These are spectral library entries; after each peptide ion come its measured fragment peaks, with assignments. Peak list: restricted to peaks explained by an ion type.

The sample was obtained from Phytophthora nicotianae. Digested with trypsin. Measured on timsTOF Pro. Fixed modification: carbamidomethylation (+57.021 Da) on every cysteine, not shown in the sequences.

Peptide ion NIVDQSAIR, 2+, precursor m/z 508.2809
200.142	1	a(2)
394.721	2	y(7)^2
446.275	5	y(4)
574.331	13	y(5)
657.317	1	b(6)
671.356	3	y(6)-18
689.362	50	y(6)
771.397	2	y(7)-17
788.429	100	y(7)
Estimated confidence: 0.99

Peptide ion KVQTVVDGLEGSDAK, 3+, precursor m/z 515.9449
333.178	4	y(3)
339.204	4	b(3)-17
356.231	3	b(3)
457.279	6	b(4)
477.233	50	y(5)
528.356	7	a(5)
538.341	17	b(5)-18
539.323	3	b(5)-17
556.347	31	b(5)
588.265	23	y(6)-18
606.278	100	y(6)
637.402	4	b(6)-18
655.416	15	b(6)
719.362	15	y(7)
770.443	15	b(7)
776.380	29	y(8)
809.455	3	b(8)-18
827.466	63	b(8)
873.395	10	y(9)-18
891.406	40	y(9)
922.534	4	b(9)-18
940.549	13	b(9)
972.462	4	y(10)-18
990.474	10	y(10)
Estimated confidence: 0.99

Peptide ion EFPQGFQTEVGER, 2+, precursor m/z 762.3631
460.258	2	y(4)
541.243	1	b(5)-18
558.272	1	PQGFQ internal
589.293	2	y(5)
690.346	5	y(6)
753.860	4	p-17^2
818.400	9	y(7)
834.377	2	b(7)
917.416	1	b(8)-18
965.476	4	y(8)
1022.493	10	y(9)
1230.580	8	y(11)-17
1247.605	100	y(11)
1394.668	4	y(12)
1523.711	25	p
Estimated confidence: 0.99